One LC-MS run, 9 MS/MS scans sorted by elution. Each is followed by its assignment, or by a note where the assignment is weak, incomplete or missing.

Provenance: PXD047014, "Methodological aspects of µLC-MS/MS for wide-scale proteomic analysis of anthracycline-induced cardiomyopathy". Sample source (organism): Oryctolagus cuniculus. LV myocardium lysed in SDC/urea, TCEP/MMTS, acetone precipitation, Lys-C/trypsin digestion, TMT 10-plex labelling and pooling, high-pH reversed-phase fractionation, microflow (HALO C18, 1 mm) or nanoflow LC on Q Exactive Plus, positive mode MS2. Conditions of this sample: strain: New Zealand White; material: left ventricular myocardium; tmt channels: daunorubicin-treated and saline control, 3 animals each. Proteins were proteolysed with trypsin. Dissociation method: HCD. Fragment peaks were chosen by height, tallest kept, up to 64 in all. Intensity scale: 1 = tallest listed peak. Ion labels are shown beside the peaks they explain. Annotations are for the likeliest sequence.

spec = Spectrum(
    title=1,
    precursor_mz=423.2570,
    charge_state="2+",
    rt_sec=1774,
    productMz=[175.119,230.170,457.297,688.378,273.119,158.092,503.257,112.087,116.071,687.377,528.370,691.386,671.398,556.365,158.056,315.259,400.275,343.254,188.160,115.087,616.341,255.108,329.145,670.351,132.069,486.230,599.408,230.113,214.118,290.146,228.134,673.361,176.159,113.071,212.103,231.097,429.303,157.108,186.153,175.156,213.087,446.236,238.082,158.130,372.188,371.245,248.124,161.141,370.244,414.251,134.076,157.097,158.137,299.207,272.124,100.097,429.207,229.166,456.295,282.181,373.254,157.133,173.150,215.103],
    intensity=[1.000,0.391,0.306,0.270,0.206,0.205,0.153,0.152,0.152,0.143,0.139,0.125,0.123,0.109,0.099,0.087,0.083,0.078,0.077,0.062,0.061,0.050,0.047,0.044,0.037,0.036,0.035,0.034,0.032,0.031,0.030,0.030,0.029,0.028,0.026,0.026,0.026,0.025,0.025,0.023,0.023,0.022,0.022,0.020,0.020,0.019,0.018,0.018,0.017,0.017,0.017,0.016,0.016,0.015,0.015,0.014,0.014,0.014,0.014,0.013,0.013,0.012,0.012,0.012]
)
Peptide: unknown
Observed mass: 844.499 Da

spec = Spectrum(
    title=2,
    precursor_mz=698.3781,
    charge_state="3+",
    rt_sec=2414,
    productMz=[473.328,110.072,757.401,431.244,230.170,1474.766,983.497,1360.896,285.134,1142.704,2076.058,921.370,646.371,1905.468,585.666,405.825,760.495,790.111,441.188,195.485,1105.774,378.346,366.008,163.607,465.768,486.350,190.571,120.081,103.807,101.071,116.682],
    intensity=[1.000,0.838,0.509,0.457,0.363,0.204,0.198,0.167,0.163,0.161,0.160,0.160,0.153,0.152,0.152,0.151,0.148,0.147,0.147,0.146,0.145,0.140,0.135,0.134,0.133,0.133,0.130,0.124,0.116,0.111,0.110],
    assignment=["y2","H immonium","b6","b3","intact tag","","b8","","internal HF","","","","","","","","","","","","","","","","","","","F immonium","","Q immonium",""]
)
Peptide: (tmt)-GSGPTQPEPQHFQPK(tmt)
Posterior probability: 0.70
Other possibilities: another sequence or form 0.30
Observed mass: 2092.112 Da

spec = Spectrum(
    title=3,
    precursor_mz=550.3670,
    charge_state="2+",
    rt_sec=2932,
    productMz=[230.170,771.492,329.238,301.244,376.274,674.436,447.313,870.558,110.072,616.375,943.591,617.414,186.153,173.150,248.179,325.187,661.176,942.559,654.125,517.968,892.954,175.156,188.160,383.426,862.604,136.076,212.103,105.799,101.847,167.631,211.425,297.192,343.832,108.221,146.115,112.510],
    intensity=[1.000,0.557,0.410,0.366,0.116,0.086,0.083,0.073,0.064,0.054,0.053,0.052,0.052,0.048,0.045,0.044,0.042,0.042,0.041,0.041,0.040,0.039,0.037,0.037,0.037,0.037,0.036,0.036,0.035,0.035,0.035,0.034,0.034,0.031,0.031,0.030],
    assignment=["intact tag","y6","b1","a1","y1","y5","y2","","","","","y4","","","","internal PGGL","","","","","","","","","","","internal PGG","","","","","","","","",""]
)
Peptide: (tmt)-VPGGLAK(tmt)
Posterior probability: 0.80
Other possibilities: another sequence or form 0.20
Observed mass: 1098.719 Da

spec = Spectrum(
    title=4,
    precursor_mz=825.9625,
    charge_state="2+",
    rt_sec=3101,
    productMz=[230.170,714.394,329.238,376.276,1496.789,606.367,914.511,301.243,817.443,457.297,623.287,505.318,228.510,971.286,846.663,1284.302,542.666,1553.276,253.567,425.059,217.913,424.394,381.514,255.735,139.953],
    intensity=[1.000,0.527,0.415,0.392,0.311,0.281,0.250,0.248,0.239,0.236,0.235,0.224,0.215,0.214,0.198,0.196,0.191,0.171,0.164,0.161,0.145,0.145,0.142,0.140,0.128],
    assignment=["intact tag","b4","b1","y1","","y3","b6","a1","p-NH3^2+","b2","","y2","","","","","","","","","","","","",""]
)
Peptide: (tmt)-VQEQLSMTEK(tmt)
Posterior probability: 0.95
Chemical formula: C65[13C]8H125N15[15N]2O23S; Calculated monoisotopic mass: 1649.9064 Da; Observed mass: 1649.910 Da

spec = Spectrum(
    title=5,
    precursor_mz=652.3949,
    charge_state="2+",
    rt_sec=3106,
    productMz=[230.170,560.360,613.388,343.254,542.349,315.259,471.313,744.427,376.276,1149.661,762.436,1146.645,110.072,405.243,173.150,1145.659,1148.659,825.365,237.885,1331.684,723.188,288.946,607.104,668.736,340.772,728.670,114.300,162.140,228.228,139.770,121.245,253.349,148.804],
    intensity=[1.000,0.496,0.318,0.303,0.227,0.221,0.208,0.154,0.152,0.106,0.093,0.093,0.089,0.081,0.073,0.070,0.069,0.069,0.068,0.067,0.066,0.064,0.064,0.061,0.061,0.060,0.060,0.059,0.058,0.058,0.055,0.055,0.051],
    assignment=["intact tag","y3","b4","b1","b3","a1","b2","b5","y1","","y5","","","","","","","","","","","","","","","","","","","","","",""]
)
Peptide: (tmt)-LQAAMPSK(tmt)
Posterior probability: 0.90
Chemical formula: C52[13C]8H104N12[15N]2O15S; Calculated monoisotopic mass: 1302.7735 Da; Observed mass: 1302.775 Da

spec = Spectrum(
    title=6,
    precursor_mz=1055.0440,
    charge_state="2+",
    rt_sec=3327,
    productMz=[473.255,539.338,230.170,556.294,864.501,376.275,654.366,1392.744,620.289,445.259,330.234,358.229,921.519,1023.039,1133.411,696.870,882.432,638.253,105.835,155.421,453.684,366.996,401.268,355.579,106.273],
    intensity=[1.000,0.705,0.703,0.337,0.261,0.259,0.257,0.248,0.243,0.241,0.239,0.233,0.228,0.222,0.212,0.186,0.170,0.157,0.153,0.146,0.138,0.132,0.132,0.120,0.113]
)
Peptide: no peptide assigned
Observed mass: 2108.073 Da

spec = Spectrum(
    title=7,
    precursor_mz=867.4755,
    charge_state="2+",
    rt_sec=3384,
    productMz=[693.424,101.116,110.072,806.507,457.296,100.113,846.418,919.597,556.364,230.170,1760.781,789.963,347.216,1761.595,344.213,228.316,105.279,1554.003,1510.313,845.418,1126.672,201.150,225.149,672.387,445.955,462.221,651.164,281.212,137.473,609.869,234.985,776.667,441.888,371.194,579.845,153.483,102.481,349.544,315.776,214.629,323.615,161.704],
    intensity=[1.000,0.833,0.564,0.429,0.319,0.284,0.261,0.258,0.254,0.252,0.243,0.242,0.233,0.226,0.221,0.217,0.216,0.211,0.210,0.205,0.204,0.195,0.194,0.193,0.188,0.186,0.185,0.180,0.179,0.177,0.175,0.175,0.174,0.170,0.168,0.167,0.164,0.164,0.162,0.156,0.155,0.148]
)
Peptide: no reliable match
Observed mass: 1732.936 Da

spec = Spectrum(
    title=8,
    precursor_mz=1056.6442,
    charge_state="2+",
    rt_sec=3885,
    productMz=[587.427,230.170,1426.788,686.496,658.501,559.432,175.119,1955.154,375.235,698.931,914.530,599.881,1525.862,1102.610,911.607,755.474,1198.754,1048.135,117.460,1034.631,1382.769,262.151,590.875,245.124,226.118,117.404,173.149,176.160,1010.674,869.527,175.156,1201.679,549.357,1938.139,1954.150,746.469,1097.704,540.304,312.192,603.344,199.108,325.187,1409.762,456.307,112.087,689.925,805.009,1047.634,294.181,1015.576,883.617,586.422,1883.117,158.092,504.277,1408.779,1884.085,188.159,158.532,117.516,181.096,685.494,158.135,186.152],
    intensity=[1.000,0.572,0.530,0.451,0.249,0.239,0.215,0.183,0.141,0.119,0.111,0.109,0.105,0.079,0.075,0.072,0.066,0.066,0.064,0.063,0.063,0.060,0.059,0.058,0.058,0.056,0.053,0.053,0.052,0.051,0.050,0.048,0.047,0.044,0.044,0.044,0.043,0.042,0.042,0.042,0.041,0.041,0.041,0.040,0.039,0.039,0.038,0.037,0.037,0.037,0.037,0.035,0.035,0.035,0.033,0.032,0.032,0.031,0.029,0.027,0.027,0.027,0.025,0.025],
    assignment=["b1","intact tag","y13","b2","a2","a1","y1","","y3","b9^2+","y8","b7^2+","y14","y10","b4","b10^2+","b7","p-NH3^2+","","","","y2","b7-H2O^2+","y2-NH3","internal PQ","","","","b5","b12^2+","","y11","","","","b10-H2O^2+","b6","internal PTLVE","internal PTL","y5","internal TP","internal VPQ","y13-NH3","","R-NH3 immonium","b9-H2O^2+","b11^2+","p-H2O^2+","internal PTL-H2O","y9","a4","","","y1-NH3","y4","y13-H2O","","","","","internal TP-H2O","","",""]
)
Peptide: (tmt)-K(tmt)VPQVSTPTLVEISR
Posterior probability: 0.99
Chemical formula: C89[13C]8H168N22[15N]2O27; Calculated monoisotopic mass: 2111.2720 Da; Observed mass: 2111.274 Da

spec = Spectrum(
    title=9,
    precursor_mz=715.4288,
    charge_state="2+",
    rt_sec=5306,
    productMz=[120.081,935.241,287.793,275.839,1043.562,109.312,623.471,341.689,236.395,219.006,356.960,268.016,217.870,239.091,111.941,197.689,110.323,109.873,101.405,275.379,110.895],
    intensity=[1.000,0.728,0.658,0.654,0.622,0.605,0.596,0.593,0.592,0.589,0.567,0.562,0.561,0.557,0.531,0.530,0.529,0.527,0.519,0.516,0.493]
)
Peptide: no reliable match
Observed mass: 1428.843 Da